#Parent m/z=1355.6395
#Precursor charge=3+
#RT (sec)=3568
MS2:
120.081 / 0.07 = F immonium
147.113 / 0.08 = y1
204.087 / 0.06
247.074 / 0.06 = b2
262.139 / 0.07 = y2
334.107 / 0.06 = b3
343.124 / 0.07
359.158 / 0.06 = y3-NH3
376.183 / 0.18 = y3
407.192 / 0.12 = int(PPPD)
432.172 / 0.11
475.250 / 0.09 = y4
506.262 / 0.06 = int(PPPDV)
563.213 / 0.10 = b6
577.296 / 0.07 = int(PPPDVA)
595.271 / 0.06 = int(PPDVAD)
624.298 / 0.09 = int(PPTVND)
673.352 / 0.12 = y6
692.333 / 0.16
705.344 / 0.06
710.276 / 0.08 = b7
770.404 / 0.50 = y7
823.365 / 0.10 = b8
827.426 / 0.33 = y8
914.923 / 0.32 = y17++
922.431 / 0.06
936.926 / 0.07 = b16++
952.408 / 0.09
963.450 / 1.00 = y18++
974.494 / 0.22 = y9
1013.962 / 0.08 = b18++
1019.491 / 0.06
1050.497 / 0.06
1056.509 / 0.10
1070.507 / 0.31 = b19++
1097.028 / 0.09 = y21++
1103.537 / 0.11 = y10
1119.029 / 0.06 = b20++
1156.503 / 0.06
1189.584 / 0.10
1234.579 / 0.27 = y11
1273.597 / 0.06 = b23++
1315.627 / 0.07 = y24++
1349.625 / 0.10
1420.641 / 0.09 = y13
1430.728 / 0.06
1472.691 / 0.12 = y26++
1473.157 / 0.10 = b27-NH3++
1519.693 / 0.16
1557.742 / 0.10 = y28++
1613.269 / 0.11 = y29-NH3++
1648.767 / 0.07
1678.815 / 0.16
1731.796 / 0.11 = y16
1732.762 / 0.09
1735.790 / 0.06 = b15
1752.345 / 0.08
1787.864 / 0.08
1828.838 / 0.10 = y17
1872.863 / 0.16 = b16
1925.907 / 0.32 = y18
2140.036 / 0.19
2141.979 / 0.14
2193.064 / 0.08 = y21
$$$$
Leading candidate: MDSSAAFLQGLWQHYHPGLPPPDVADMEFGPPTVNDK
Confidence in the match: firm
Modifications: none
Chemical formula: C184H266N46O55S2
Precursor error: +2.3 ppm
Share of listed intensity explained: 75%
Bonds covered: 26 of 36
Source protein: Multiple inositol polyphosphate phosphatase 1 (MINPP1, Q9UNW1)
Position in protein: 188-224
Taxon: Homo sapiens
Observed mass: 4063.897 Da
Order not fixed by the main ion series: M1-D2, S4-A6, G10-L11, W12-Q13, H14-Y15, P17-G18, P22-D23, A25-D26, P32-T33

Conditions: The sample under study is from Homo sapiens. Peptide fragmentation: HCD.